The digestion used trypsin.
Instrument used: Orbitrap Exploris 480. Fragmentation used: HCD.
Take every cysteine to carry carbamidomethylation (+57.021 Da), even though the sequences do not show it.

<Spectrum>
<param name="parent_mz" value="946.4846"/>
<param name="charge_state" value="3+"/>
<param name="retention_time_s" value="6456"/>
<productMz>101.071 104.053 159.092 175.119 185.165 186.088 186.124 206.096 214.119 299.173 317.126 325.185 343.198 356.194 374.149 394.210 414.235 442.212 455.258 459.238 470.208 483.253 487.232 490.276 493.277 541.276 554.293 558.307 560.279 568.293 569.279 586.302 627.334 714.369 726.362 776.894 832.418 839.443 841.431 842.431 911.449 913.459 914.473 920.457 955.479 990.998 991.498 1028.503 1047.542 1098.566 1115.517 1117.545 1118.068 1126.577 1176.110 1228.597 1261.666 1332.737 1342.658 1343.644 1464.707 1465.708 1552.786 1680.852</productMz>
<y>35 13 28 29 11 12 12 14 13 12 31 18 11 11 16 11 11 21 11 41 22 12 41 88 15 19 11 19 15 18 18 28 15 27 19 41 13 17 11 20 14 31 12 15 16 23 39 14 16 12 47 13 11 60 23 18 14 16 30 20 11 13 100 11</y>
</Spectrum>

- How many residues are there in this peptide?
  28 residues.

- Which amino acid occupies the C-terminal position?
  That is arginine (R).

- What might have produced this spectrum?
  MGQGLVGTIAASAQPLNLSDAQSHPAFR, confident

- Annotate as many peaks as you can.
  - 101.071: Imm-Q
- 104.053: Imm-M
- 175.119: y1
- 186.088: internal-GQ
- 299.173: internal-QGL
- 317.126: b3
- 325.185: internal-PLN
- 343.198: internal-GTIA
- 356.194: internal-GQGL
- 374.149: b4
- 459.238: a5
- 470.208: b5-NH3
- 487.232: b5
- 490.276: y4
- 558.307: a6
- 568.293: b6-H2O
- 569.279: b6-NH3
- 586.302: b6
- 627.334: y5
- 714.369: y6
- 726.362: b8-H2O
- 776.894: y14++
- 832.418: y15-NH3++
- 839.443: b9-H2O
- 842.431: y7
- 913.459: y8
- 955.479: y18++
- 990.998: y19++
- 991.498: y19++ isotope
- 1028.503: y9
- 1047.542: y20++
- 1115.517: y10
- 1118.068: y22-NH3++
- 1126.577: y22++
- 1176.110: y23++
- 1228.597: y11
- 1342.658: y12
- 1552.786: y14
- 1680.852: y15

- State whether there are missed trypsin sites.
  Missed sites: 0.

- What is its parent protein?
  phosphoenolpyruvate--protein phosphotransferase (ptsP, Q1MBB1, Rhizobium johnstonii), residues 76 to 103; it is shared, with other genes numbering 10.

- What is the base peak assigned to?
  The peak at m/z 1552.786 is y14: the last 14 residues (PLNLSDAQSHPAFR), charge 1+.